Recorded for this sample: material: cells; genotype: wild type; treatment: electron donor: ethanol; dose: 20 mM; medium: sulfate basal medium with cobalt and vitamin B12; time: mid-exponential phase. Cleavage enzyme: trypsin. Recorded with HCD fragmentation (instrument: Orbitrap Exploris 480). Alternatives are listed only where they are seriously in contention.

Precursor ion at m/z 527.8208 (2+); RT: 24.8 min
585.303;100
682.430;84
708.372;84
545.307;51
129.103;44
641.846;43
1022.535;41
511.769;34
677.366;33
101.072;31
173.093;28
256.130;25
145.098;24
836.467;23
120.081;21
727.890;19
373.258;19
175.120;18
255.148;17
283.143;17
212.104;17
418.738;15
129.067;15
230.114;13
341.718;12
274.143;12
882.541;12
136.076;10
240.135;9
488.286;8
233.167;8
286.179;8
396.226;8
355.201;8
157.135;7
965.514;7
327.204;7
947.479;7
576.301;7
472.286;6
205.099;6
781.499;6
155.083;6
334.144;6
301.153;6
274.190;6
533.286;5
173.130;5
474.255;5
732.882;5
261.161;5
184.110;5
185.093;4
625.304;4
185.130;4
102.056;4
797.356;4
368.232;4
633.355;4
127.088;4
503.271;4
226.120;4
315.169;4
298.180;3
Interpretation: TATVPISLPR
Estimated confidence: 99%
Error: +8.3 ppm
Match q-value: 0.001
Precursor neutral mass: 1053.627 Da
Order taken from the database: T1-A2, P5-I6, S7-P9
Explained peaks: 682.430 = y6 | 173.093 = b2 | 256.130 = b3-H2O | 145.098 = a2 | 175.120 = y1 | 255.148 = y2-NH3 | 341.718 = y6^2+ | 274.143 = b3 | 882.541 = y8 | 355.201 = b4-H2O | 472.286 = y4 | 781.499 = y7 | 155.083 = b2-H2O | 368.232 = y3-NH3 | 298.180 = TVP internal
Likely interfering peptide: GATALFGEKYGDVVR [z=3] - 129.067 = b2 | 230.114 = b3 | 274.190 = y2 | 301.153 = b4 | 373.258 = y3 | 488.286 = y4 | 545.307 = y5 | 708.372 = y6 | 836.467 = y7 | 965.514 = y8 | 1022.535 = y9